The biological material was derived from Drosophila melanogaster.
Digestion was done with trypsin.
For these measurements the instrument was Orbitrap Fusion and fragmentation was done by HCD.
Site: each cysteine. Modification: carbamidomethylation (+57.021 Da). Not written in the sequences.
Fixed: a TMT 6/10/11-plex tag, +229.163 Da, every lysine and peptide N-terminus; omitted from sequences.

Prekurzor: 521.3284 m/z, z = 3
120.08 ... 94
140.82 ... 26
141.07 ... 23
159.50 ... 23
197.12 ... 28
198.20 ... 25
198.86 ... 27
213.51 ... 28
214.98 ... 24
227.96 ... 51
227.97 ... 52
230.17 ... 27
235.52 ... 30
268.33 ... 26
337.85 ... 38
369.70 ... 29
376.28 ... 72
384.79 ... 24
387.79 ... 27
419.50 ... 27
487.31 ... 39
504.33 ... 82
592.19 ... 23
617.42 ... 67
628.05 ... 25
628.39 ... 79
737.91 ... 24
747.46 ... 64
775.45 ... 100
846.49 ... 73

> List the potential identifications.
VLEGFAVLQK
P(correct): 99%

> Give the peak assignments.
120.08 -> imm(F) | 230.17 -> tag ion | 376.28 -> y1 | 487.31 -> y2-NH3 | 504.33 -> y2 | 617.42 -> y3 | 628.39 -> b4 | 747.46 -> a5 | 775.45 -> b5 | 846.49 -> b6

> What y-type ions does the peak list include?
y1, y2 and y3.

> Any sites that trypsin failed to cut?
There are none.